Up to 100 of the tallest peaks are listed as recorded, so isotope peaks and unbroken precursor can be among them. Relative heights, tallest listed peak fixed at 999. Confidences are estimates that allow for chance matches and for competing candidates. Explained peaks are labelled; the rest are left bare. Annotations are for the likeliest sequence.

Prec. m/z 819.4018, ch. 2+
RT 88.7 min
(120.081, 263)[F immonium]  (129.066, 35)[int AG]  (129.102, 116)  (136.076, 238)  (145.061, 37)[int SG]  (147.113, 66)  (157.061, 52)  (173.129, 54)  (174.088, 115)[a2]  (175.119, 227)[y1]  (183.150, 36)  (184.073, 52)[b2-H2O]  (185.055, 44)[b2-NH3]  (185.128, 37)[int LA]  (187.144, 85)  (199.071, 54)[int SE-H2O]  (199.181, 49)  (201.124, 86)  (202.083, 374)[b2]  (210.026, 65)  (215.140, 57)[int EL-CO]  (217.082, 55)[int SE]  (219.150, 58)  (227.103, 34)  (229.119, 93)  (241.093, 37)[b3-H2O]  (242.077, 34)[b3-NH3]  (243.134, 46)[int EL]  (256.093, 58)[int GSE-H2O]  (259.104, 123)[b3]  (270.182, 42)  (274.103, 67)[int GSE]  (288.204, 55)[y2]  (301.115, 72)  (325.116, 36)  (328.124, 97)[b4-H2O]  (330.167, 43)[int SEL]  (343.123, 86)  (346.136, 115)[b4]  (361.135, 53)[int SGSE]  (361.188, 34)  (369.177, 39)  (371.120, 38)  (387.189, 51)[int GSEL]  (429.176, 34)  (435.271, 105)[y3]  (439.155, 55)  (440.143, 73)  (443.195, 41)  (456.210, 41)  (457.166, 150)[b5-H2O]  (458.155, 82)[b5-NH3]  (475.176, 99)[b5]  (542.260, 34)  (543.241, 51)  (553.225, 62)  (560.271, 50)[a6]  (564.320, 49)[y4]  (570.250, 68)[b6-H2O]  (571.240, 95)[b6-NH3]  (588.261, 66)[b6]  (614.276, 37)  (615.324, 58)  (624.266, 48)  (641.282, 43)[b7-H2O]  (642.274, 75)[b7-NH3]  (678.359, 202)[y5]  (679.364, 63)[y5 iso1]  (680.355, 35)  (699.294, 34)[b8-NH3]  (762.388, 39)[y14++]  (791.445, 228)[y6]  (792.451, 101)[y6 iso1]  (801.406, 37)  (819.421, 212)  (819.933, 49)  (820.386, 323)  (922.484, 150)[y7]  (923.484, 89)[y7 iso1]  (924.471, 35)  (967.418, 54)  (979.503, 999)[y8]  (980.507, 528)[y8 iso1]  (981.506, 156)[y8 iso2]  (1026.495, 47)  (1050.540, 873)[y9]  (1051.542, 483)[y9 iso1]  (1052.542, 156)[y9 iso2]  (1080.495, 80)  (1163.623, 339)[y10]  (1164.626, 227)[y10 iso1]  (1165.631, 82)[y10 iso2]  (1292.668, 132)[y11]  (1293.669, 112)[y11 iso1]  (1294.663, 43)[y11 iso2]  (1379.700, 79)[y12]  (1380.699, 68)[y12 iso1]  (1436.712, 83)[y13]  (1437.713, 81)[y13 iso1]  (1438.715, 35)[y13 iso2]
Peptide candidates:
1) NSGSELAGMINEFIR, confident
Mods: none
Molecular formula: C69H112N20O24S
Matched intensity: 75%
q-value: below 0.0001
Protein match: UMP-CMP kinase (Esi_0064_0085, D8LRC1)
Protein positions: 96-110
Observed mass: 1636.789 Da
Residues whose order the peaks leave open: none

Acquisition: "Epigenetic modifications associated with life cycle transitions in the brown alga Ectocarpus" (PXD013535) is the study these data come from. The sample was prepared from Ectocarpus siliculosus. The sample: strain: Ec32; material: histones from isolated nuclei; extract: acid-extracted histones, SDS-PAGE gel band, protease digest. enzyme=trypsin. The mass spectrometer used was Q Exactive HF-X, with HCD as the fragmentation method.